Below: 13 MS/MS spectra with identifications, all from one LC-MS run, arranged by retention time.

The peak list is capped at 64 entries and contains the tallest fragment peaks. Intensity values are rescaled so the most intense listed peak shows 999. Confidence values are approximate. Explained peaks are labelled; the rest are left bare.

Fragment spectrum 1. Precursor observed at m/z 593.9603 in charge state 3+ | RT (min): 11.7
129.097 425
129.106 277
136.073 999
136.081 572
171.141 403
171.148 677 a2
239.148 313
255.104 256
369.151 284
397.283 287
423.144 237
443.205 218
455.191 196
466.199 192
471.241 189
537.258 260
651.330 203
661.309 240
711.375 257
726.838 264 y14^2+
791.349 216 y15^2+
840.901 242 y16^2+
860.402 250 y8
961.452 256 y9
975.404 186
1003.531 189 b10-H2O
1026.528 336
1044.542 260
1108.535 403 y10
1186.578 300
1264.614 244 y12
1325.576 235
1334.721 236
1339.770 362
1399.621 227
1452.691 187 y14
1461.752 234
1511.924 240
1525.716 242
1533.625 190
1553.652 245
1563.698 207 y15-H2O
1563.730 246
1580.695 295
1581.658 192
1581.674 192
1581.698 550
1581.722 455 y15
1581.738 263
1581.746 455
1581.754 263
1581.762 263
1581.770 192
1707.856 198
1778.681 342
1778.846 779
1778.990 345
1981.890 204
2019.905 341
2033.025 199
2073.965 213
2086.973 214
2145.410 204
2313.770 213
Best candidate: VVESTGVFTTM[Oxidation]EKAGAH (90%)
Cleavages seen: 7 of 16

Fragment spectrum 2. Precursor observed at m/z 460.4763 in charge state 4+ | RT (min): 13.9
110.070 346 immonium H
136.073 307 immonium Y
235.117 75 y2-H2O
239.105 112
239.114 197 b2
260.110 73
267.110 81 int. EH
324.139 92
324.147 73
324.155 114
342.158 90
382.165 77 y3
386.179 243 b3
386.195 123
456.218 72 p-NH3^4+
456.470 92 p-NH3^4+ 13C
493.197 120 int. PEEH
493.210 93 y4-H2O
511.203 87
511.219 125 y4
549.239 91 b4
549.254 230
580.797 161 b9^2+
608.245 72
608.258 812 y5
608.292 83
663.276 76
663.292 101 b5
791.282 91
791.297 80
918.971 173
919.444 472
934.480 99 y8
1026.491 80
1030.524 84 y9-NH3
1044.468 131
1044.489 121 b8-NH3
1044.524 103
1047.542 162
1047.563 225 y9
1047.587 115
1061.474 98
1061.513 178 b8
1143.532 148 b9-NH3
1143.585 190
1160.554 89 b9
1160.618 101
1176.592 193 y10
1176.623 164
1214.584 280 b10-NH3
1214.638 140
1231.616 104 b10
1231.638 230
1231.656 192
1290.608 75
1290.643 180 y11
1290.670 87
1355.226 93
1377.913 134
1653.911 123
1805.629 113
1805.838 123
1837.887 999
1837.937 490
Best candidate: HTFYNELRVAPEEHP (99%)
Cleavages seen: 11 of 14

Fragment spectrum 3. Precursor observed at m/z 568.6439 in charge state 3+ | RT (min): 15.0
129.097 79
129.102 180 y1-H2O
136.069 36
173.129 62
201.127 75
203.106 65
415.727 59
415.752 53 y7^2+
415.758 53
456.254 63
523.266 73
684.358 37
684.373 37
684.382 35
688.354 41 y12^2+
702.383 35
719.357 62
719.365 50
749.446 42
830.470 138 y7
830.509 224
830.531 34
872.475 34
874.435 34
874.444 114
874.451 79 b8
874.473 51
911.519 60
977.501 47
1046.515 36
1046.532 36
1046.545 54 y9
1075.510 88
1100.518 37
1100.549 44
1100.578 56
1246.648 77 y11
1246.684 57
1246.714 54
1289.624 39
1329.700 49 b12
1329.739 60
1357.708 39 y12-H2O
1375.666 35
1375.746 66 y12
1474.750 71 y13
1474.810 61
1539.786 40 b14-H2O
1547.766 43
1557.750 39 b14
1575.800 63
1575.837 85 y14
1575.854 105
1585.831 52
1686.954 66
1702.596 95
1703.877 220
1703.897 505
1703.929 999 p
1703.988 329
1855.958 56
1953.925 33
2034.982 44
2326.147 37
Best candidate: KTVESITDIRADIDK (90%)
Cleavages seen: 8 of 14

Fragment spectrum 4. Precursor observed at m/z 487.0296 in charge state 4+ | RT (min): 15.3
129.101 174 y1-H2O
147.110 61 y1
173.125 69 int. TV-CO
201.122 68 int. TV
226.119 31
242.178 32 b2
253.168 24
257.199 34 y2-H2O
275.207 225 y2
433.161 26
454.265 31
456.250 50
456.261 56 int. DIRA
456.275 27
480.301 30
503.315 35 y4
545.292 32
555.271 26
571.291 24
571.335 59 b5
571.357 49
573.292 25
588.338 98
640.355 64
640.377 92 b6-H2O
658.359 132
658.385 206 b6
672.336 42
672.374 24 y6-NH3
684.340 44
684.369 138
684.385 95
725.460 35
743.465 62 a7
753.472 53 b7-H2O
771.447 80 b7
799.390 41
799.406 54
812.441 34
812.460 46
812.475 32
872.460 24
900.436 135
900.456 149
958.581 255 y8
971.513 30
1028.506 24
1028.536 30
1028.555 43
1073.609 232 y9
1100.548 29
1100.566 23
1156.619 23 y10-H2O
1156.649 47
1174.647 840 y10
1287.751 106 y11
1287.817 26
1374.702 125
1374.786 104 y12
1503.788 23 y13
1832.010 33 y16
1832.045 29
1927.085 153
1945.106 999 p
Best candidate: IKTVESITDIRADIDKK (99%)
Cleavages seen: 11 of 16

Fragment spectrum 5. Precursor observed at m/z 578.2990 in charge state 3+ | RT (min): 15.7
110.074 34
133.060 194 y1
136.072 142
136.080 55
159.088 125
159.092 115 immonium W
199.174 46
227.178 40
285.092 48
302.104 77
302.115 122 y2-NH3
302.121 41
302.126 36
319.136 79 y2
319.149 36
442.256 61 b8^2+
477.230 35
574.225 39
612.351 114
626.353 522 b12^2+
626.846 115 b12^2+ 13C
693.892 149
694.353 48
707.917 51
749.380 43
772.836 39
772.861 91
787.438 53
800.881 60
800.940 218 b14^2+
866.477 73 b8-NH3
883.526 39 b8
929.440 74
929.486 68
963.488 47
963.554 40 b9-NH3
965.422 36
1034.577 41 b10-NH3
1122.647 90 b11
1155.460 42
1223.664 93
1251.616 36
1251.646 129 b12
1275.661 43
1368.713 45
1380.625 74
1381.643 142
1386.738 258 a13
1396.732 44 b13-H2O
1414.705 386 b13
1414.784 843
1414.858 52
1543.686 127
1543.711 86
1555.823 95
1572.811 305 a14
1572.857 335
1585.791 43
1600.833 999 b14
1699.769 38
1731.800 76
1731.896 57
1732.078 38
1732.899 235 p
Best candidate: RAVTELGRPAAEYWN (90%)
Cleavages seen: 5 of 14

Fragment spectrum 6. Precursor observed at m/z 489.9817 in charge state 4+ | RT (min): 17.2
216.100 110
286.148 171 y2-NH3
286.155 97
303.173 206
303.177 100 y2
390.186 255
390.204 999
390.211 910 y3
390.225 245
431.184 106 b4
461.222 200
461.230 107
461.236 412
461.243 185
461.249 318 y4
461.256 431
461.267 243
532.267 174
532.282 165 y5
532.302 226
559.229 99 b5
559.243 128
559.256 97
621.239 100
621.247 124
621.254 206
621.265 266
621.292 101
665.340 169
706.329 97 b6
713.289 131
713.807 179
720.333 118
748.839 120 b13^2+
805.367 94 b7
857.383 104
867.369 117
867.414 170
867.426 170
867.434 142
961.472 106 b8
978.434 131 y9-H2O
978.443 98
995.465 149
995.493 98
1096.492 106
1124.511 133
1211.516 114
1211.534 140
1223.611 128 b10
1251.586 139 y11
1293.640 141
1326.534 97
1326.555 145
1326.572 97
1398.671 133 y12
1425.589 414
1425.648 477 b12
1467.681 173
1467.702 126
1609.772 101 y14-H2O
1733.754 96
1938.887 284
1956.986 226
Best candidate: VDDTQFVRFDSDAASQR (99%)
Cleavages seen: 10 of 16

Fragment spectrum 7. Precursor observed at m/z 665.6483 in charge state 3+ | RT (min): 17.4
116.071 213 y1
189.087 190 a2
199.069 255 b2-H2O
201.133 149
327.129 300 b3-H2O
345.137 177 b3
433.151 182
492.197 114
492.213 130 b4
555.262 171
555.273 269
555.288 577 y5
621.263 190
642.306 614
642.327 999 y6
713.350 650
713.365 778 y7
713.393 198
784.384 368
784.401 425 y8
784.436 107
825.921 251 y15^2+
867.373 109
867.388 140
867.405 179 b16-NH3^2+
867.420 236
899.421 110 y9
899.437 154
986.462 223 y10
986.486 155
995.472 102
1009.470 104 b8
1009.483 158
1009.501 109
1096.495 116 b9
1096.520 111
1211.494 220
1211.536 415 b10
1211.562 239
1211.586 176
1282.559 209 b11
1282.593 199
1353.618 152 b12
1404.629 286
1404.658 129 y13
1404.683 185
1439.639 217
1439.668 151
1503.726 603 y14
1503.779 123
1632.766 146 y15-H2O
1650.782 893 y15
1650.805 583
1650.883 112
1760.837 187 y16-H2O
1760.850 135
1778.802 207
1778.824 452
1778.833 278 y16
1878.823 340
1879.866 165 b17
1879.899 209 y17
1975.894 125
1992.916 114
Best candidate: DTQFVRFDSDAASPRGEP (99%)
Cleavages seen: 12 of 17

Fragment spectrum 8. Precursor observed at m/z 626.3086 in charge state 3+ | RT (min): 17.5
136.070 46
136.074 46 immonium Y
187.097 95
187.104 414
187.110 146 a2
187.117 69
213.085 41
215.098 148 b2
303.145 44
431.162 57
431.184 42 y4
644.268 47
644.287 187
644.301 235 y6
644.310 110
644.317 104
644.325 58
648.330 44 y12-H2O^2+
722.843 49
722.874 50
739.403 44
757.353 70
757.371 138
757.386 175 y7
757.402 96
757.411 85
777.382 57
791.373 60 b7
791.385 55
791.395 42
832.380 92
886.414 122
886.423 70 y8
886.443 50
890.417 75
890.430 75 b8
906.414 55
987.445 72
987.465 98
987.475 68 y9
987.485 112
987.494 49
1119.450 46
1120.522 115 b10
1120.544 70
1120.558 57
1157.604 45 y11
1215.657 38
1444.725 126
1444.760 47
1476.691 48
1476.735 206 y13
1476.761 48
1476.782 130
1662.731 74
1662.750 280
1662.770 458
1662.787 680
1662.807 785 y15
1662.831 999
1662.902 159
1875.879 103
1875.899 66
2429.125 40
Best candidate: DVGEYRAVTELGRPDAE (99%)
Cleavages seen: 9 of 16

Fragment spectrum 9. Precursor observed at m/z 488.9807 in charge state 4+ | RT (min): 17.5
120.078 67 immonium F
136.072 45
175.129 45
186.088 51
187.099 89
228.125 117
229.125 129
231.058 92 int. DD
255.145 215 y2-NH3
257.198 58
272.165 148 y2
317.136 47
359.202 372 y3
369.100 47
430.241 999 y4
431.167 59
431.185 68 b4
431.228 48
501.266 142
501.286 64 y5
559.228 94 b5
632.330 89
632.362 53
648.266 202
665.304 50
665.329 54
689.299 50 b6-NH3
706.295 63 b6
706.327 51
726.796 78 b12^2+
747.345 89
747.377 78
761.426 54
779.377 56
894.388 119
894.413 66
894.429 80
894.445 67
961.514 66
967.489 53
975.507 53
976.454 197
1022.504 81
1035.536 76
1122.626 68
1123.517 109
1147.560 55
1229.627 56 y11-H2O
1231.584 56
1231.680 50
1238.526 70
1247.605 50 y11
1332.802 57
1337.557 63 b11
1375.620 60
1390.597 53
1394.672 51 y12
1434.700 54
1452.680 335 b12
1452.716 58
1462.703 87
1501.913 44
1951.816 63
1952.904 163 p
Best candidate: VDDTQFVRFDNDAASPR (90%)
Cleavages seen: 8 of 16

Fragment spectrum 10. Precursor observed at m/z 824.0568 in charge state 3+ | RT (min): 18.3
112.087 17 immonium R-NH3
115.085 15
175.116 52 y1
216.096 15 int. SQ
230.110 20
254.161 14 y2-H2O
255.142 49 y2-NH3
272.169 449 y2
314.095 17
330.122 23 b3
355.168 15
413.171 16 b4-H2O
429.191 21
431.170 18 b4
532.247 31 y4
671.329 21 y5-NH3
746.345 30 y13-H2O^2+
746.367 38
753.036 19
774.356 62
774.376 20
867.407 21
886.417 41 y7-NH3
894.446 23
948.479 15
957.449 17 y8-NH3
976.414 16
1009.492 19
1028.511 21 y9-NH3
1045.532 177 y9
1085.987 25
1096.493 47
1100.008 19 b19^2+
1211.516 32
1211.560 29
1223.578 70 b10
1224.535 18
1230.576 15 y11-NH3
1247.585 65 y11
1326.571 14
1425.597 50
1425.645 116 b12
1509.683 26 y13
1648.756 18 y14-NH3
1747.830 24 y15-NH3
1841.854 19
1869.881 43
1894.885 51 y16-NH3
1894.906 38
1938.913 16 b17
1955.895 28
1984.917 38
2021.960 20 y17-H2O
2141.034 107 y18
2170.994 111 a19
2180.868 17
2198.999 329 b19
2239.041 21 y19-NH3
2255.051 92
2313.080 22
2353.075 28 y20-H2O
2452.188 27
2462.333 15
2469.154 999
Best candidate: VDDTQFVRFDSDAASQRMEPR (90%)
Cleavages seen: 8 of 20

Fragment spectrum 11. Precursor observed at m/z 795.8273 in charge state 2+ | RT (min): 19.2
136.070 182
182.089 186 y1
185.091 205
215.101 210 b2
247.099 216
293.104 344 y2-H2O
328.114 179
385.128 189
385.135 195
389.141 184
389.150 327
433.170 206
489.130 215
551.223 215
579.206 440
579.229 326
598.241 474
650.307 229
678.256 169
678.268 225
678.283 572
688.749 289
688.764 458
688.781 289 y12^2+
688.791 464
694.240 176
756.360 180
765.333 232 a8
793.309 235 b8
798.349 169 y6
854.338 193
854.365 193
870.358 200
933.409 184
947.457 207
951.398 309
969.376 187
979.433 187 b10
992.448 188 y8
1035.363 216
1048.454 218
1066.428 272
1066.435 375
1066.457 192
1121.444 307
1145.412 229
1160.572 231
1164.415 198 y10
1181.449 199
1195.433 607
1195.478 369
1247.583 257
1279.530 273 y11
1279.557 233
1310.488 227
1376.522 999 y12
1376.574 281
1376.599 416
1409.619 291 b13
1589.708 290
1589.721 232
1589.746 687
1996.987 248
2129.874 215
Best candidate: VDPDGDGHVSWDEY (90%)
Cleavages seen: 7 of 13

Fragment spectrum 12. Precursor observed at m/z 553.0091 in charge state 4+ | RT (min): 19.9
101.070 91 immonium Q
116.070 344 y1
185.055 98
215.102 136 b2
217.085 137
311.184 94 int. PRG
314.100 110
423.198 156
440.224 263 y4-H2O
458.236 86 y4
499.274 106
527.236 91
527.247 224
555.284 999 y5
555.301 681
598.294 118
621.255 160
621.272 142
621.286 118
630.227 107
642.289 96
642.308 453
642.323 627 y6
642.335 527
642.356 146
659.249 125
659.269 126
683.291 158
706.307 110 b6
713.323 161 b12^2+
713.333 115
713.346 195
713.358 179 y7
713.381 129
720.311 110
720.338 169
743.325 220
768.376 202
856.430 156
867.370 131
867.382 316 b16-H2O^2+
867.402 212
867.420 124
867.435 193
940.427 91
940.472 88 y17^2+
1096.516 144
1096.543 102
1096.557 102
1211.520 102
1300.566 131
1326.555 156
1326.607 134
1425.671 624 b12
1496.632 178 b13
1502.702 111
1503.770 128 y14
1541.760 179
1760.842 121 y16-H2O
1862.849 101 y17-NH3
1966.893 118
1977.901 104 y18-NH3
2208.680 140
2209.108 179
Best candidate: VDDTQFVRFDSDAASPRGEP (90%)
Cleavages seen: 9 of 19

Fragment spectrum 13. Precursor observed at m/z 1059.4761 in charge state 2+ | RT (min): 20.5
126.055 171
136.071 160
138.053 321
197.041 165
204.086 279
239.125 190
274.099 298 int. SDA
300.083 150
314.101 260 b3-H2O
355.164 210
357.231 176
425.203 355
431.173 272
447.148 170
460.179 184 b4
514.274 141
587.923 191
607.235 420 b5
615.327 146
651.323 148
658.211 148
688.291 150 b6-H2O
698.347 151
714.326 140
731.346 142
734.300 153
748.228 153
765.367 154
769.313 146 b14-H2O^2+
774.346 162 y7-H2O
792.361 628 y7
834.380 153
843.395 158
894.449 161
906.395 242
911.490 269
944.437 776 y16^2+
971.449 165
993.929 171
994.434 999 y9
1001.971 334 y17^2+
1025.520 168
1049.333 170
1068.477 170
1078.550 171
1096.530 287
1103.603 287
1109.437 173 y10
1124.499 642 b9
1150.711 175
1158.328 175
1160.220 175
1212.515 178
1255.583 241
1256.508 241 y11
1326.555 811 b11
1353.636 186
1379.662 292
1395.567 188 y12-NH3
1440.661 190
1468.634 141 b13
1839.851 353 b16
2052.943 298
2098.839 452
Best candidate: DDTQFVRFDSDAASQRME (90%)
Cleavages seen: 10 of 17

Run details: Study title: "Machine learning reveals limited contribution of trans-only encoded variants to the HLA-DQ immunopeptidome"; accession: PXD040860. Sample organism: Homo sapiens. Sample conditions: run type: fraction series; strain: IHW09031; material: HLA-homozygous B lymphoblastoid cells; medium: RPMI with 15% fetal bovine serum and sodium pyruvate; extract: HLA-DQ-bound peptides (SPVL3 antibody affinity eluate); fraction: RP-HPLC fraction 20. The samples were not digested with a protease. The spectra were recorded on TripleTOF 5600.